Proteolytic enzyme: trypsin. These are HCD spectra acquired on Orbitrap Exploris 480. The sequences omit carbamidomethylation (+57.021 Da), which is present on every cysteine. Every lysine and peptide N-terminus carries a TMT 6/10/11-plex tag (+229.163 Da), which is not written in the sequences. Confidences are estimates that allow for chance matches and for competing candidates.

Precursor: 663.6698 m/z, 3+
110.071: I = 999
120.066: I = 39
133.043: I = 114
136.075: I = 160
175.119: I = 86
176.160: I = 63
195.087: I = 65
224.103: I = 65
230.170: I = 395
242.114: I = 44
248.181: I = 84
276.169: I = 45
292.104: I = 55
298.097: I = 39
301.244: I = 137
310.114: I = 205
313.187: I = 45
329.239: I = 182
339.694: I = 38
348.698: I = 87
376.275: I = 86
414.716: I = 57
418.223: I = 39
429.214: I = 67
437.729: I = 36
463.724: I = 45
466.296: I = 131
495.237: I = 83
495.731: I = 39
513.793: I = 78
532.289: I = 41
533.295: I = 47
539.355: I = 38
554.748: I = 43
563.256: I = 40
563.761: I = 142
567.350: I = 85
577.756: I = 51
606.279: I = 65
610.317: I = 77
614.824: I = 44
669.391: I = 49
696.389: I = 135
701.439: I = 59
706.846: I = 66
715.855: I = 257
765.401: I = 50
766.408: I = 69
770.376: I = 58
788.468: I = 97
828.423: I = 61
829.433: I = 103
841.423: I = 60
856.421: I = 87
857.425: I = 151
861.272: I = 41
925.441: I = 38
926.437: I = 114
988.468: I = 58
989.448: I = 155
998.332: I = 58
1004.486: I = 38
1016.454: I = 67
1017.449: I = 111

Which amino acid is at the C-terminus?
Threonine, T.

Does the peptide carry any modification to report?
No reportable modification.

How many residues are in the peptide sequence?
Peptide length = 18 residues.

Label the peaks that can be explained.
{"y(1)": 120.07, "b(1)": 329.24, "b(5)": 701.44, "b(6)": 788.47, "b(8)(2+)": 513.79, "b(10)(2+)": 614.82, "b(12)(2+)": 715.86, "b(15)(2+)": 857.43, "b(12)-H2O(2+)": 706.85, "a(1)": 301.24, "PSG-H2O internal": 224.10, "PSG internal": 242.11, "H immonium": 110.07, "cleaved tag": 230.17}

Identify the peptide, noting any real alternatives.
VTTVASHTSDSDVPSGVT [0.99]

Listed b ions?
b1, b5, b6, b8, b10, b12 and b15.

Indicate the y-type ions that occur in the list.
y1.

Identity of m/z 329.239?
The peak at m/z 329.239 belongs to b(1), i.e. the first residue (V), charge 1+.